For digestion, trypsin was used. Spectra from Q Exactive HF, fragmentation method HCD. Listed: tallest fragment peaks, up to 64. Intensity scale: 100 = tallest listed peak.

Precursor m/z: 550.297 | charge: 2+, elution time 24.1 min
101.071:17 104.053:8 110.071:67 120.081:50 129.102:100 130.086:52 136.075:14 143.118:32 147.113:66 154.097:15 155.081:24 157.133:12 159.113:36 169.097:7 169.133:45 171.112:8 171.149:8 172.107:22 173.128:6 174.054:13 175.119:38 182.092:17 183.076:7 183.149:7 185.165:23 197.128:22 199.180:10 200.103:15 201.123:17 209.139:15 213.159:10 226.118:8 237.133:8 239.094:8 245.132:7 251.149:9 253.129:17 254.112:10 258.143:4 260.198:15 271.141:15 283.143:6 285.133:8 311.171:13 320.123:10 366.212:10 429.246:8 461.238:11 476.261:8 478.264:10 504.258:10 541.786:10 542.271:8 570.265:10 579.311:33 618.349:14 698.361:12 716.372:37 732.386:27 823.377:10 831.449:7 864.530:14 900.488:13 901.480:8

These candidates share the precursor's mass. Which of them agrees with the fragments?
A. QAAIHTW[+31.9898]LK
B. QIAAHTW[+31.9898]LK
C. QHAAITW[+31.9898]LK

Answer: A (QAAIHTW[+31.9898]LK). Matched fragment ions of the b and y series: 8 for A, 5 for B and 4 for C.

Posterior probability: 0.90
Fragment annotation: 147.113: y1 | 260.198: y2 | 478.264: y3 | 579.311: y4 | 716.372: y5 | 900.488: y7 | 200.103: b2 | 271.141: b3 | 129.102: y1-H2O | 130.086: y1-NH3 | 461.238: y3-NH3 | 698.361: y5-H2O | 182.092: b2-H2O | 183.076: b2-NH3 | 253.129: b3-H2O | 254.112: b3-NH3 | 366.212: b4-H2O | 504.258: b5-NH3 | 823.377: b7-NH3 | 101.071: a1 | 172.107: a2 | 541.786: precursor-NH3^2+ | 251.149: internal IH | 320.123: internal TW[+31.9898] | 570.265: internal IHTW[+31.9898] | 110.071: immonium H